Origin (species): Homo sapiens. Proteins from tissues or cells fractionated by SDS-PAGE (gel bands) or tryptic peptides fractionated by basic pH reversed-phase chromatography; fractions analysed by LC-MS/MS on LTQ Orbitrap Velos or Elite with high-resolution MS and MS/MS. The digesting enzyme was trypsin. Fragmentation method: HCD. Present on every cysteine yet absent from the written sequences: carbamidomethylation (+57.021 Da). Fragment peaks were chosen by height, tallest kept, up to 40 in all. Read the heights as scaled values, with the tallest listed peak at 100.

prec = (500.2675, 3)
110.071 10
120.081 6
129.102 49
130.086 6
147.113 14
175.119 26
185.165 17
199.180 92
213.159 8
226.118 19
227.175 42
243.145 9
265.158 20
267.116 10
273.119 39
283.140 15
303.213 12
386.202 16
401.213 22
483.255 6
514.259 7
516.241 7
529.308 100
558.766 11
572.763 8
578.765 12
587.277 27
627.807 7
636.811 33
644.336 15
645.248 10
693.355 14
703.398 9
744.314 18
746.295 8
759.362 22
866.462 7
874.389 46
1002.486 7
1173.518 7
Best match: ILVGNKN(deam)DDPERK
Probability correct: 99%
Also possible: none close
Elemental formula: C63H107N19O23; Calculated mass: 1497.7787 Da; Bond coverage: 11 of 12; Protein: Ras-related protein Rab-35 (RAB35, Q15286); Residues: 116-128; Taxon: Homo sapiens; Neutral mass: 1497.781 Da; Residues the ladder does not order: P10-E11
Fragment ions: 129.102 (y1-H2O+) | 130.086 (y1-NH3+) | 147.113 (y1+) | 185.165 (int LV-CO) | 199.180 (a2+) | 213.159 (int LV) | 227.175 (b2+) | 243.145 (int NK) | 265.158 (y4++) | 303.213 (y2+) | 529.308 (y4+) | 558.766 (y9++) | 578.765 (y10-NH3++) | 587.277 (y10++) | 627.807 (y11-H2O++) | 636.811 (y11++) | 644.336 (y5+) | 693.355 (y12++) | 759.362 (y6+) | 874.389 (y7+) | 1002.486 (y8+)